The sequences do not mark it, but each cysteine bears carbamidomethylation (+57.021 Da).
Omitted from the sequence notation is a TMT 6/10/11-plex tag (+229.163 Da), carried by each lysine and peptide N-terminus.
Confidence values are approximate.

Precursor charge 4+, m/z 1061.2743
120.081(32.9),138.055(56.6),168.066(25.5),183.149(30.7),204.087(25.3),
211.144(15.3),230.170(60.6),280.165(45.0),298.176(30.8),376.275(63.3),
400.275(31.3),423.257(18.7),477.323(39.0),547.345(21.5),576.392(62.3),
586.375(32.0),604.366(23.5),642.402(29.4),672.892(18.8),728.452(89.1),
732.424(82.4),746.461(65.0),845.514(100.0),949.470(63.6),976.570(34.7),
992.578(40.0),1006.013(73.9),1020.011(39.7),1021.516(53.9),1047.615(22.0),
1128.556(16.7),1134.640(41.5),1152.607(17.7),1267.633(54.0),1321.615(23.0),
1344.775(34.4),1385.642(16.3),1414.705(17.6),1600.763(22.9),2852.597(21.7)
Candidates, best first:
1. GLFGQLFCDFGEEMILTDSNGEQPLSAM[Oxidation]VSM[Oxidation]VTK [35%]
2. GLFGQLFCDFGEEM[Oxidation]ILTDSNGEQPLSAM[Oxidation]VSMVTK [35%]
3. GLFGQLFCDFGEEM[Oxidation]ILTDSNGEQPLSAMVSM[Oxidation]VTK [15%]
Matched peaks (top candidate):
y1 376.28
y2 477.32
y3 576.39
b2 400.28
b3 547.35
b4 604.37
b5 732.42
b6 845.51
b7 992.58
b8 1152.61
b9 1267.63
b10 1414.71
b12 1600.76
y5-CH4SO 746.46
int PLS-H2O 280.17
int PLS 298.18
imm(F) 120.08
cleaved tag 230.17

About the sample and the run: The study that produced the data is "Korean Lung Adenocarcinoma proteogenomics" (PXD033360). Source species: Homo sapiens. Conditions of this sample: material: lung tissue; clinical group: never-smoker lung adenocarcinoma without EGFR or ALK alteration; extract: tryptic peptides, high-pH reversed-phase fraction, global proteome; fraction: 18. The protein sample was treated with trypsin for digestion. These are HCD spectra acquired on Q Exactive.